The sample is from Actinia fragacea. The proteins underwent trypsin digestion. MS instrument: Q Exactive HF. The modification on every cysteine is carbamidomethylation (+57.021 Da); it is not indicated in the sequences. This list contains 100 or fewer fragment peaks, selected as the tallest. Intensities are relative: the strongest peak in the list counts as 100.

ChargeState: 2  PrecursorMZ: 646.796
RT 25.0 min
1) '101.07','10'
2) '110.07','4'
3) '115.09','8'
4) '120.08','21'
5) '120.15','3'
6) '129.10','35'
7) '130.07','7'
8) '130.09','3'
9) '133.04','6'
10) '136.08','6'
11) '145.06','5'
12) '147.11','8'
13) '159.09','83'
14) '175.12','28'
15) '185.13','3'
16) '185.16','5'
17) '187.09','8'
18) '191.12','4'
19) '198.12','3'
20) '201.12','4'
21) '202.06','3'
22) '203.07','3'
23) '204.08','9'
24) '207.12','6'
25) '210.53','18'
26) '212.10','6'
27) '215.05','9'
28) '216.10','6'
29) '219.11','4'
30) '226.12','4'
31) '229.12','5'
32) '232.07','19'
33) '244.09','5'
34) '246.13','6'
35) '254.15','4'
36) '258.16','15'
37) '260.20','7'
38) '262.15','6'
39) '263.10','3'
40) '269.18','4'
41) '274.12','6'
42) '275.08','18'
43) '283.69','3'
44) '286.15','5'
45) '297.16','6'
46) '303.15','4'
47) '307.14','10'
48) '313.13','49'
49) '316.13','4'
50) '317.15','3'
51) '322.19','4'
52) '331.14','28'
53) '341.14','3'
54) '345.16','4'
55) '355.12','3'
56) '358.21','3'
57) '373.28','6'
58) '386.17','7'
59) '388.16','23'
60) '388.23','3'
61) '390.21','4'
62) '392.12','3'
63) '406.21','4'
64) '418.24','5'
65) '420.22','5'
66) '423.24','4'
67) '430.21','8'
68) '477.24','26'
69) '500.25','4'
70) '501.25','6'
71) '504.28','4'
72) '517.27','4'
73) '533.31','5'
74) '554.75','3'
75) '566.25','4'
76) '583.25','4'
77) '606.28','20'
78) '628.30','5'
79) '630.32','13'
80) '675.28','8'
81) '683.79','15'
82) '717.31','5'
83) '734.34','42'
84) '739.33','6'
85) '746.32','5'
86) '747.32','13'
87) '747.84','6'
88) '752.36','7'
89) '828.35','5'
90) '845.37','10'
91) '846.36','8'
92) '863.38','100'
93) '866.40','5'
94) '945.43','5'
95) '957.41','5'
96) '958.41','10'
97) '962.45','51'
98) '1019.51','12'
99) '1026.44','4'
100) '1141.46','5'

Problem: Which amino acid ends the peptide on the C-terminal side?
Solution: Arginine (R).

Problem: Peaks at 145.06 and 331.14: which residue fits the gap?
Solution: The separation is 186.08, consistent with tryptophan (W) at residue mass 186.08.

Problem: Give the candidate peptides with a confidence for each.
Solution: GSWVEQESQSR (99%)

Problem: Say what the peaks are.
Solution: y7 863.38 | W immonium 159.09 | y8 962.45 | b3-H2O 313.13 | y6 734.34 | y1 175.12 | b3 331.14 | y4 477.24 | y5 606.28 | internal-WV-CO 258.16 | y7-H2O 845.37 | Q immonium 101.07 | y7-NH3 846.36 | b4 430.21 | y2 262.15 | internal-SQ 216.10 | internal-SW 274.12 | y6-NH3 717.31 | internal-WV 286.15 | b2 145.06 | internal-VE 229.12 | y8-NH3 945.43 | y9-NH3^2 566.25 | internal-VE-CO 201.12 | y3 390.21 | a3 303.15

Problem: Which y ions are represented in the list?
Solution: y1, y2, y3, y4, y5, y6, y7 and y8.

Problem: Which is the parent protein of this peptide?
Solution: tRNA (uracil(54)-C(5))-methyltransferase (LOC116304821, A0A6P8ITD0, Actinia tenebrosa), residues 358 to 368.

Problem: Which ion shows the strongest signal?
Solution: m/z 863.38 is due to y7, that is, the last 7 residues (EQESQSR), charge 1+.

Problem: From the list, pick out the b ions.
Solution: b2, b3 and b4.